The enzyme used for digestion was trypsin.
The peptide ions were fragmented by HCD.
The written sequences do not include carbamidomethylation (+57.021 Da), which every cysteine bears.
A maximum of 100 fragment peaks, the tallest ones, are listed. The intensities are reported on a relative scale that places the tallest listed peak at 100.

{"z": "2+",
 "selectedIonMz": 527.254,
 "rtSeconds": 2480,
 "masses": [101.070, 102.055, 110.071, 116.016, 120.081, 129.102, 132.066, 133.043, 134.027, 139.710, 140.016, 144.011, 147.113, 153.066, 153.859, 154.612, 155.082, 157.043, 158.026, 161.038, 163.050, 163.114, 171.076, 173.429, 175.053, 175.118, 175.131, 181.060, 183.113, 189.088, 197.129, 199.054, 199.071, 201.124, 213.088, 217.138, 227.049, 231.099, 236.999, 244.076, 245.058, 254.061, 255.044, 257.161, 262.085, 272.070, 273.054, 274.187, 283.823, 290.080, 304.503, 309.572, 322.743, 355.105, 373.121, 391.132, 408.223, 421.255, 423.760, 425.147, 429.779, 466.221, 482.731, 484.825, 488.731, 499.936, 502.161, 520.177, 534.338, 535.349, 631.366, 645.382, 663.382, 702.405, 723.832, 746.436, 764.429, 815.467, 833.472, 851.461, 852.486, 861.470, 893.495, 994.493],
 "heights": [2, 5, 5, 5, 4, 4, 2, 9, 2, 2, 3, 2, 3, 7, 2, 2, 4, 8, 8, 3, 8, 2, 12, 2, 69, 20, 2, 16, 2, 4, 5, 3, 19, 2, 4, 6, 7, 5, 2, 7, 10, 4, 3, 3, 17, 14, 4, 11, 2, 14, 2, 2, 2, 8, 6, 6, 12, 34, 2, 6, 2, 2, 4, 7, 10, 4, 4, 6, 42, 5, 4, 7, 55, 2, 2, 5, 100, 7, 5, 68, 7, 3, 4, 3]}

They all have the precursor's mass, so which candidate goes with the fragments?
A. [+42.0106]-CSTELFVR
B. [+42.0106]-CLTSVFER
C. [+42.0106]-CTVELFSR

The peptide is [+42.0106]-CSTELFVR (A). b and y ions matched: 9 for A, 2 for B and 2 for C.

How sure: confident
Ion assignments: 102.06 -> imm. E, 120.08 -> imm. F, 133.04 -> imm. C(cam), 171.08 -> int ST-18, 175.05 -> a1, 175.12 -> y1, 189.09 -> int ST, 213.09 -> int TE-18, 231.10 -> int TE, 257.16 -> y2-17, 262.09 -> a2, 272.07 -> b2-18, 274.19 -> y2, 290.08 -> b2, 373.12 -> b3-18, 391.13 -> b3, 421.26 -> y3, 502.16 -> b4-18, 534.34 -> y4, 663.38 -> y5, 764.43 -> y6, 851.46 -> y7